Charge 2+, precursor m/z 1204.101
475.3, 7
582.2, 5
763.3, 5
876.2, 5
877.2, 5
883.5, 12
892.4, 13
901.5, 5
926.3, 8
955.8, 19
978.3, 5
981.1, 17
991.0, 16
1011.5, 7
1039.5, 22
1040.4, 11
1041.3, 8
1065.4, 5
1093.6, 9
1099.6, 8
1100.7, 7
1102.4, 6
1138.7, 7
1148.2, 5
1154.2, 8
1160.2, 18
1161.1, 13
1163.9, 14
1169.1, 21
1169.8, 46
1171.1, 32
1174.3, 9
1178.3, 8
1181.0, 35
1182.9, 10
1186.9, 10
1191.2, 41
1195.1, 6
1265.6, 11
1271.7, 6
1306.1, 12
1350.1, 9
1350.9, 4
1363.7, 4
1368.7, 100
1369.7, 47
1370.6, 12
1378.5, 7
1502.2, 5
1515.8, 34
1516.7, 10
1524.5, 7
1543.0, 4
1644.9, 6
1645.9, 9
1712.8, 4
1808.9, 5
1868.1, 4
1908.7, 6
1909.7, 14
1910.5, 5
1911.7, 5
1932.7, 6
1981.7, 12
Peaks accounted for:
475.3	y5
883.5	y9
1099.6	y11 +DT
1271.7	y13 +GD
1368.7	y14 +P
1515.8	y15 +F
1644.9	y16 +E
763.3	b6
892.4	b7 +E
1039.5	b8 +F
582.2	b5-H2O
1011.5	a8
1195.1	parent-H2O++
1040.4	b8 M+1
1100.7	y11 M+1
1369.7	y14 M+1
1516.7	y15 M+1
Top hit: ELLDEYEFPGDDTPIVVGSALK - 90%
Calculated monoisotopic mass: 2406.1842 Da | Share of listed intensity explained: 37% | Protein match: Elongation factor Tu (tuf, A0AAC9QSY0) | Precursor neutral mass: 2406.187 Da

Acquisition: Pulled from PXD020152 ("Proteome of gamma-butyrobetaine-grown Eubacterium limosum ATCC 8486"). The biological material was derived from Eubacterium limosum. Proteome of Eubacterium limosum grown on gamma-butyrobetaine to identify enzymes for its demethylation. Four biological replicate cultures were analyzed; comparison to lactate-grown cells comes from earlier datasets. The sample: strain: ATCC 8486; genome: CP019962.1; material: cells; treatment: gamma-butyrobetaine as growth substrate; dose: 50 mM; medium: defined anaerobic low salt medium. Proteolysis was carried out with trypsin. Measurements were performed with Orbitrap Fusion as the instrument. Fragment masses are of low resolution, good to about 0.5 m/z.